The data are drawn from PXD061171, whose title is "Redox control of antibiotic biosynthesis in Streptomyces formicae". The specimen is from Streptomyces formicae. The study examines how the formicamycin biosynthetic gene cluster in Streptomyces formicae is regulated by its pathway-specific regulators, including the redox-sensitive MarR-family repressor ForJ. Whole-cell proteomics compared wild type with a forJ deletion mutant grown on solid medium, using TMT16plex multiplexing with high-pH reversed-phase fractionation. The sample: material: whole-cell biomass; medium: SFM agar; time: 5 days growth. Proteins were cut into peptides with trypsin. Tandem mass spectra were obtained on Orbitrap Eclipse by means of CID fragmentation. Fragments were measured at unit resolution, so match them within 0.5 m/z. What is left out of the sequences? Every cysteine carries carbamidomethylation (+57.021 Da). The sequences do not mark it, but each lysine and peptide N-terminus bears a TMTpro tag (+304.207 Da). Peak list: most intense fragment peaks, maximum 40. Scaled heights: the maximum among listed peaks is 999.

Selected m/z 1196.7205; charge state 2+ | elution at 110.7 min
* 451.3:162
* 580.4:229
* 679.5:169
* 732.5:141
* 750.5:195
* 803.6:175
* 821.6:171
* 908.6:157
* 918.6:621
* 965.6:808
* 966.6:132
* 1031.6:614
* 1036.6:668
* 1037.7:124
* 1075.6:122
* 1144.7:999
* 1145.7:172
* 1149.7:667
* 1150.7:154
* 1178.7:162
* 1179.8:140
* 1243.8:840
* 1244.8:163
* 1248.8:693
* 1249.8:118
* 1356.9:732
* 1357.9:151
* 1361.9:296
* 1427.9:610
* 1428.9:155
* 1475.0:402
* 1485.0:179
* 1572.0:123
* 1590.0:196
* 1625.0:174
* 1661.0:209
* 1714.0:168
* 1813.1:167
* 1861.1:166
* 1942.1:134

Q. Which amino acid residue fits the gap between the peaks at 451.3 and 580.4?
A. Delta = 129.1; match: glutamate (E) (residue mass 129.0).

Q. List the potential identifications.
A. {"QVSLADLIVLAGSAAVEK": "98%"}

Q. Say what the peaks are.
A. 1144.7 is b8, 1243.8 is b9, 965.6 is y7, 1356.9 is b10, 1248.8 is y10, 1036.6 is y8, 1149.7 is y9, 918.6 is b6, 1031.6 is b7, 1427.9 is b11, 1475.0 is y12, 1361.9 is y11, 580.4 is y2, 1661.0 is y14, 1590.0 is y13, 750.5 is y4, 1485.0 is b12, 803.6 is b5, 1625.0 is b14-H2O, 1145.7 is b8 iso1, 821.6 is y5, 679.5 is y3, 1714.0 is b15, 1813.1 is b16, 1861.1 is y16, 1244.8 is b9 iso1, 451.3 is y1, 908.6 is y6, 1428.9 is b11 iso1, 1150.7 is y9 iso1, 1357.9 is b10 iso1, 732.5 is b4, 1942.1 is b17, 966.6 is y7 iso1, 1037.7 is y8 iso1, 1572.0 is b13, 1249.8 is y10 iso1

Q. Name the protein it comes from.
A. Catalase-peroxidase (katG, A0A291Q0V3), residues 535 to 552.